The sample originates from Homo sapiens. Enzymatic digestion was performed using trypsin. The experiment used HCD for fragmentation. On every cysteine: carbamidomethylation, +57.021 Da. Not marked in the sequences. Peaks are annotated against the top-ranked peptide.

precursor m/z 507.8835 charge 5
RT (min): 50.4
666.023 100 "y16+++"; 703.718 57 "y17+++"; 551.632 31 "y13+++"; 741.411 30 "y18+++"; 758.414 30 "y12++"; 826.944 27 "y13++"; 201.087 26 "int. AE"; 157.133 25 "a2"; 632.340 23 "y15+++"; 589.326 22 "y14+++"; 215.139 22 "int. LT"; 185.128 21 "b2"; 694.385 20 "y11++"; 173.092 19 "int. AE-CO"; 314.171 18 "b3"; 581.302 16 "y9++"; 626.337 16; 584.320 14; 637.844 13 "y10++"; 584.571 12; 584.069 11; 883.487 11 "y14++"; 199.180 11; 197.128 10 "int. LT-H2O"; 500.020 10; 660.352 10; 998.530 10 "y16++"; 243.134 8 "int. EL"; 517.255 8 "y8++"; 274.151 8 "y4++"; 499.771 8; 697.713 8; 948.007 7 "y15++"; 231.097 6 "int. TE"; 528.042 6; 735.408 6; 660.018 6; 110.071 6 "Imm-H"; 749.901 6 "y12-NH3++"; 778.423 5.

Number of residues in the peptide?
Number of residues: 21.

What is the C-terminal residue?
That is arginine (R).

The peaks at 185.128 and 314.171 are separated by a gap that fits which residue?
Spacing 129.043 -> glutamate (E), residue mass 129.043.

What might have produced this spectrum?
IAELLTELHQLIKQTQEERSR (99%)

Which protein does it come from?
SAGA-associated factor 29 (SGF29, Q96ES7), residues 10 to 30.

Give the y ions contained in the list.
y4, y8, y9, y10, y11, y12, y13, y14, y15, y16, y17 and y18.

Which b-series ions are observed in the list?
b2 and b3.

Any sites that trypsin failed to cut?
2, located after K13 and R19.